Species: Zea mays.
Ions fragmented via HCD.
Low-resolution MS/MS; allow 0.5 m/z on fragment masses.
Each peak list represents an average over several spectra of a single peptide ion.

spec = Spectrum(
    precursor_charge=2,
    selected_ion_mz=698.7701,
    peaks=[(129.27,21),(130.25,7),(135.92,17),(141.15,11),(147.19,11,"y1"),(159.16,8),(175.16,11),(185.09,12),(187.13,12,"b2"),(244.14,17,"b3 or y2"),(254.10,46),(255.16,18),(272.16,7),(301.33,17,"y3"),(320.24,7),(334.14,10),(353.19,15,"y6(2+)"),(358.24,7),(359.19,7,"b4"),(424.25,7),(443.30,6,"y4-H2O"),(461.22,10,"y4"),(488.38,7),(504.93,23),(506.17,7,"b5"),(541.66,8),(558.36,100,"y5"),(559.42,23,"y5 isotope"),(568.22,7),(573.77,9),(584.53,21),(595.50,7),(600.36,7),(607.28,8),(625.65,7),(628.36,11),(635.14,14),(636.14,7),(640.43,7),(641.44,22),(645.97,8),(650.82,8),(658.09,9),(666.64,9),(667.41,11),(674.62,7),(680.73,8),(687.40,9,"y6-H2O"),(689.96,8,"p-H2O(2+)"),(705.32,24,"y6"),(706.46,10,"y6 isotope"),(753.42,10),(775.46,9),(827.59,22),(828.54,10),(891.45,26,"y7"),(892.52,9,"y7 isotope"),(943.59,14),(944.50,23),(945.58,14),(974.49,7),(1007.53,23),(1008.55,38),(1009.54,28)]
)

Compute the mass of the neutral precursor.
1395.526 Da, the result of (m/z minus 1.00728) times 2.

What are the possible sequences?
ADGDM[+15.9949]WM[+15.9949]PC[+57.0215]GPK
Estimated confidence: 99%

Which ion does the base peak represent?
The m/z 558.36 peak is y5, meaning the last 5 residues (PCGPK), charge 1+.

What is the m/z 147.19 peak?
m/z: 147.19 | Ion: y1 | Description: the last residue (K), charge 1+

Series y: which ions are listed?
y1, y3, y4, y5, y6 and y7.